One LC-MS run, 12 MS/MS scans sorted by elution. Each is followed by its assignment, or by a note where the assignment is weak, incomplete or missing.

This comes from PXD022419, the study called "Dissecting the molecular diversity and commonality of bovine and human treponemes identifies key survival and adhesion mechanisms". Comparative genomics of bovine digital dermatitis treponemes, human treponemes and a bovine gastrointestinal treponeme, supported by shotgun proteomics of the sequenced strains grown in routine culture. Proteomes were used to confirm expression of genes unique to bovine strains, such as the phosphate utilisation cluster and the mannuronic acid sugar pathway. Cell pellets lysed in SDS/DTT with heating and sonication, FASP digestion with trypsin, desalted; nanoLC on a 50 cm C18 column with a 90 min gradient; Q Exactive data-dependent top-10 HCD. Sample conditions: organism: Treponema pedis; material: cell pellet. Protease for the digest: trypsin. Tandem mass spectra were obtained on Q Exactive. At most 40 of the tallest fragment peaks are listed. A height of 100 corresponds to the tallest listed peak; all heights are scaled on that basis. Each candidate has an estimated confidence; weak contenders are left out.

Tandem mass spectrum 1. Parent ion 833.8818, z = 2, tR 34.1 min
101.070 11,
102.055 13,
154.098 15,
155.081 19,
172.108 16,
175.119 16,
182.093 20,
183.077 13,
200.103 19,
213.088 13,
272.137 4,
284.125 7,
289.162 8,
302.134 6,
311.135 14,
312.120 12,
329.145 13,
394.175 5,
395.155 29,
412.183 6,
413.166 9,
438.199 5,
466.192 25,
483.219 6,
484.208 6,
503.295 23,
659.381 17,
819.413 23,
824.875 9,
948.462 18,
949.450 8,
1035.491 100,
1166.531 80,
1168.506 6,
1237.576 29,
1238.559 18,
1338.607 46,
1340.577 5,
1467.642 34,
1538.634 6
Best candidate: QAETAMSEC[+57.0215]GVTLNR
Certainty: confident
Could also be: none close
What each peak is:
- a1, 101.07
- immonium E, 102.06
- a2, 172.11
- y1, 175.12
- b2-18, 182.09
- b2-17, 183.08
- b2, 200.10
- y2-17, 272.14
- internal AET-18, 284.13
- y2, 289.16
- internal AET, 302.13
- b3-18, 311.14
- b3-17, 312.12
- b3, 329.15
- b4-18, 412.18
- b4-17, 413.17
- b5-18, 483.22
- b5-17, 484.21
- y4, 503.30
- y6, 659.38
- y7, 819.41
- precursor-18^2, 824.88
- y8, 948.46
- y9, 1035.49
- y10, 1166.53
- y11, 1237.58
- y12, 1338.61
- y13, 1467.64

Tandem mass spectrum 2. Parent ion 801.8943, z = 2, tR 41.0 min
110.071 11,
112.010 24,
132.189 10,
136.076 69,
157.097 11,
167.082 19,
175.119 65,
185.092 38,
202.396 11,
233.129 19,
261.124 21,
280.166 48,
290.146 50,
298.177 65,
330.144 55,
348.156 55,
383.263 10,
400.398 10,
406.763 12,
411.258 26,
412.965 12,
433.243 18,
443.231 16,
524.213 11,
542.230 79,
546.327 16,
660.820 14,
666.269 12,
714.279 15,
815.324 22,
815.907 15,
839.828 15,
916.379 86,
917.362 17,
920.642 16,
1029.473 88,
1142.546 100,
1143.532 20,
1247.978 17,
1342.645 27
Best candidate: YPSILITTGDHDDR
Certainty: confident
Could also be: none close
What each peak is:
- immonium H, 110.07
- immonium Y, 136.08
- internal PS-28, 157.10
- internal PS-18, 167.08
- y1, 175.12
- internal PS, 185.09
- a2, 233.13
- b2, 261.12
- internal PSI-18, 280.17
- y2, 290.15
- internal PSI, 298.18
- b3-18, 330.14
- b3, 348.16
- internal PSIL, 411.26
- b4-18, 443.23
- y4-18, 524.21
- y4, 542.23
- y6, 714.28
- y7, 815.32
- y8, 916.38
- y9, 1029.47
- y10, 1142.55
- y12, 1342.65

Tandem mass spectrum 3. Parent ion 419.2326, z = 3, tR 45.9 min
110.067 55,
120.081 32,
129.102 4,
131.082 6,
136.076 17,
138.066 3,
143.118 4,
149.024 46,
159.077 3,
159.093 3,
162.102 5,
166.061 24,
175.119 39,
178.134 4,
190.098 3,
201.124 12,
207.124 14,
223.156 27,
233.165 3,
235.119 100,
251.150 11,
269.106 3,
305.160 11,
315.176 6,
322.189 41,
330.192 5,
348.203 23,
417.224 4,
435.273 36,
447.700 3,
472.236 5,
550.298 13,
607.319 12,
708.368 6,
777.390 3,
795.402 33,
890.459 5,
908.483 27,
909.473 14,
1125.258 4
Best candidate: IPHISTGDLFR
Certainty: probable
Could also be: IPHISTGDIFR - unlikely
I/L variants: identical fragment masses.
What each peak is (best match):
- immonium F, 120.08
- internal TG-28, 131.08
- internal TG, 159.08
- y1, 175.12
- internal IS, 201.12
- internal PH-28, 207.12
- internal HI-28, 223.16
- internal PH, 235.12
- internal HI, 251.15
- y2-17, 305.16
- y2, 322.19
- b3-18, 330.19
- b3, 348.20
- y3, 435.27
- y4, 550.30
- y5, 607.32
- y6, 708.37
- y7-18, 777.39
- y7, 795.40
- y8, 908.48

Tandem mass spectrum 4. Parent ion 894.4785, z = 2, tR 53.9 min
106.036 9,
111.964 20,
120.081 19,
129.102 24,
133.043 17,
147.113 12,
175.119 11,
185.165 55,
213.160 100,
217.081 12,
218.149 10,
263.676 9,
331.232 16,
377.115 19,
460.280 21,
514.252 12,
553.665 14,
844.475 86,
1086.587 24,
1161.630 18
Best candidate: VLISEC[+57.0215]IEPSSIEIAK
Certainty: probable
Could also be: none close
What each peak is:
- y1-18, 129.10
- immonium C(cam), 133.04
- y1, 147.11
- a2, 185.17
- b2, 213.16
- internal SE, 217.08
- y2, 218.15
- y3, 331.23
- internal SEC[+57.0215], 377.12
- y4, 460.28
- internal PSSIE, 514.25
- y8, 844.48
- y10, 1086.59

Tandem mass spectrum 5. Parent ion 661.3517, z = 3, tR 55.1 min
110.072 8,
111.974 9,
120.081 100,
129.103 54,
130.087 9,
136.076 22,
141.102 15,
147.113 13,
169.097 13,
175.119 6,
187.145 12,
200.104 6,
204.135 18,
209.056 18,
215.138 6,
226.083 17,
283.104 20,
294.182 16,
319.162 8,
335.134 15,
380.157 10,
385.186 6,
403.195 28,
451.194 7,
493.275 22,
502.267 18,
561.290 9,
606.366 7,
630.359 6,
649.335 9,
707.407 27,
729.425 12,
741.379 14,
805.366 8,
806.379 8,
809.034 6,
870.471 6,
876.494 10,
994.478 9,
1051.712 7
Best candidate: KVPGTFVFLSTPM[+15.9949]EIDGK
Certainty: probable
Could also be: none close
What each peak is:
- immonium F, 120.08
- y1-18, 129.10
- y1-17, 130.09
- y1, 147.11
- y2, 204.14
- y3, 319.16
- y7^2, 403.20
- internal PGTFV, 502.27
- y5, 561.29
- b6, 630.36
- internal PGTFVF, 649.34
- b7, 729.43
- y13-18^2, 741.38
- y7, 805.37
- b8, 876.49

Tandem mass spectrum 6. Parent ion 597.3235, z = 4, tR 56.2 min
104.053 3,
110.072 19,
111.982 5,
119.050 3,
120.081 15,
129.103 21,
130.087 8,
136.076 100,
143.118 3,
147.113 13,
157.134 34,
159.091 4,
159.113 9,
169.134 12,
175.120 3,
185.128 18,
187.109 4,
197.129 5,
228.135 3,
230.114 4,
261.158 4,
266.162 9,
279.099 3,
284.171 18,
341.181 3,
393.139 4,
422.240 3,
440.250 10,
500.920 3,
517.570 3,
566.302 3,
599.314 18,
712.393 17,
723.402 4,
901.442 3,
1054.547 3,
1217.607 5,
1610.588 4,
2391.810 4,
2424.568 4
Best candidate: ALYPDKVPVSVYDNLIDTVHK
Certainty: probable
Could also be: none close
What each peak is:
- immonium H, 110.07
- y1-18, 129.10
- y1-17, 130.09
- immonium Y, 136.08
- y1, 147.11
- a2, 157.13
- internal VS-28, 159.11
- internal VP-28, 169.13
- b2, 185.13
- internal VS, 187.11
- internal VP, 197.13
- internal NL, 228.14
- y2-18, 266.16
- internal YD, 279.10
- y2, 284.17
- internal PDK, 341.18
- internal YDN, 393.14
- internal PDKV, 440.25
- y5, 599.31
- y6, 712.39
- y9, 1054.55
- y10, 1217.61

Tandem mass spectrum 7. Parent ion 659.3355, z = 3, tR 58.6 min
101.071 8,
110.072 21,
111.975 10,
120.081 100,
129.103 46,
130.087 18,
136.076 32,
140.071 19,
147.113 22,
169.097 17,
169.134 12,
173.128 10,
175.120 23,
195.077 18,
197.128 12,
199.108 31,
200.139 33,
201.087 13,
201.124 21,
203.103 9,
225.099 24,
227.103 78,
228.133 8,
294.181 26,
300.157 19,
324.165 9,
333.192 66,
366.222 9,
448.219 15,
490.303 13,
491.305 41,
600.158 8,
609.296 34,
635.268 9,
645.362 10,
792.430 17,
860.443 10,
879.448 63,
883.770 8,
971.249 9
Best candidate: HSVIGDFNQVSFEEVLR
Certainty: probable
Could also be: none close
What each peak is:
- immonium Q, 101.07
- immonium H, 110.07
- immonium F, 120.08
- y1, 175.12
- b2, 225.10
- b3, 324.17
- b6, 609.30
- y5, 645.36
- y6, 792.43
- y7, 879.45

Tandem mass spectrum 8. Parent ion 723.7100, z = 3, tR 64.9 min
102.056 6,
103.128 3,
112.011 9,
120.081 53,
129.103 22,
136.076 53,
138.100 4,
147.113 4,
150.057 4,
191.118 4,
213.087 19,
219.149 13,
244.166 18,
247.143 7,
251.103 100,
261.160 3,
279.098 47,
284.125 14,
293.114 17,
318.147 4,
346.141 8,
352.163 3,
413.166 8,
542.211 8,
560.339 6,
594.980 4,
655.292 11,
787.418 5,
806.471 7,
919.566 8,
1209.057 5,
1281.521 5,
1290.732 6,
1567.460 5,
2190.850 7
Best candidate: DYVFAPDAEEILFVSTKPK
Certainty: probable
Could also be: none close
What each peak is:
- immonium E, 102.06
- immonium F, 120.08
- y1-18, 129.10
- immonium Y, 136.08
- y1, 147.11
- internal PD, 213.09
- internal VF-28, 219.15
- y2, 244.17
- internal VF, 247.14
- a2, 251.10
- internal LF, 261.16
- b2, 279.10
- internal APD, 284.13
- internal PDAE, 413.17
- internal PDAEE, 542.21
- y5, 560.34
- internal PDAEEI, 655.29
- y14^2, 787.42
- y7, 806.47
- y8, 919.57
- y11, 1290.73

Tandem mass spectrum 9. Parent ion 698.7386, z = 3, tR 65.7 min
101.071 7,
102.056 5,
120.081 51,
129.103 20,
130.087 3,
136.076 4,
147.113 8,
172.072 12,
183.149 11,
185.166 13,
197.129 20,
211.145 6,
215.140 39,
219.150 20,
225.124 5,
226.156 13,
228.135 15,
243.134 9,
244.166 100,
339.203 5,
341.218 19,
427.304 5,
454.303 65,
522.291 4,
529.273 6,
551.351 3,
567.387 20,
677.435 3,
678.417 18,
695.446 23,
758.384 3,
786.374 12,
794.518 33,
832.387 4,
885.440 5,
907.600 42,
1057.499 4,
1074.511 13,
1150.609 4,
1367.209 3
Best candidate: ELNGDKFVNGILVQLPLPK
Certainty: confident
Could also be: none close
What each peak is:
- immonium Q, 101.07
- a1, 102.06
- immonium F, 120.08
- y1-18, 129.10
- y1-17, 130.09
- y1, 147.11
- internal NG, 172.07
- internal LP-28, 183.15
- internal LP, 211.15
- a2, 215.14
- b2-18, 225.12
- y2-18, 226.16
- internal LN, 228.14
- b2, 243.13
- y2, 244.17
- internal QLP, 339.20
- internal LVQ, 341.22
- y4, 454.30
- y5, 567.39
- y6-17, 678.42
- y6, 695.45
- b7-18, 786.37
- y7, 794.52
- b8-18, 885.44
- y8, 907.60
- b10-17, 1057.50

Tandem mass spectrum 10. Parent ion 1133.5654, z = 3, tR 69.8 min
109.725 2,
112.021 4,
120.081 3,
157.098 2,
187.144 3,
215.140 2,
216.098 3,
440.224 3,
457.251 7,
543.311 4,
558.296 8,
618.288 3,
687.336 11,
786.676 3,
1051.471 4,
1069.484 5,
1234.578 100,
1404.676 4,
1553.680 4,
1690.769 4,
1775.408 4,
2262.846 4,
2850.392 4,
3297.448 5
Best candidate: TLTNLVGGSADLEGPNAVGLDGIPSFTDETPQGR
Certainty: possible
Could also be: none close
What each peak is:
- immonium F, 120.08
- internal VG, 157.10
- a2, 187.14
- b2, 215.14
- internal TN, 216.10
- y4-17, 440.22
- y4, 457.25
- b5, 543.31
- y5, 558.30
- y6, 687.34
- y11, 1234.58
- y13, 1404.68

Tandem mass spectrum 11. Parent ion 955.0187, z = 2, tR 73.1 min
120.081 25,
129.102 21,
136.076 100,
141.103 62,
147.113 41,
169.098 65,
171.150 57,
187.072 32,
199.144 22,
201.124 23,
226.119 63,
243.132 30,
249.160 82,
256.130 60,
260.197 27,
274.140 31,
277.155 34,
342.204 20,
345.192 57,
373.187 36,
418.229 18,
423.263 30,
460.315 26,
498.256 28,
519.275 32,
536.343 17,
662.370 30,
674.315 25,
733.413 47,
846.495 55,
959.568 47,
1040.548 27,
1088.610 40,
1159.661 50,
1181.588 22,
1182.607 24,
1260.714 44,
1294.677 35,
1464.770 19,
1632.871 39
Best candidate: YLPAGFTAEIIASDLSLK
Certainty: confident
Could also be: none close
What each peak is:
- immonium F, 120.08
- y1-18, 129.10
- immonium Y, 136.08
- internal PA-28, 141.10
- y1, 147.11
- internal PA, 169.10
- internal LS, 201.12
- internal PAG, 226.12
- internal EI, 243.13
- a2, 249.16
- y2, 260.20
- b2, 277.16
- internal PAGF, 373.19
- y4, 460.32
- y6, 662.37
- y7, 733.41
- y8, 846.50
- y9, 959.57
- y10, 1088.61
- y11, 1159.66
- y12, 1260.71
- y14, 1464.77
- y16, 1632.87

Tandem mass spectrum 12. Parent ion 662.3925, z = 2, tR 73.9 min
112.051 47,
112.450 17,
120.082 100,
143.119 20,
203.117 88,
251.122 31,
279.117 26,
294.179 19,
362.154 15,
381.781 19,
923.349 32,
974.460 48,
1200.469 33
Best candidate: FMTIPTLILFK
Certainty: possible
Could also be: none close
What each peak is:
- immonium F, 120.08
- a2, 251.12
- b2, 279.12
- y2, 294.18
- b3-18, 362.15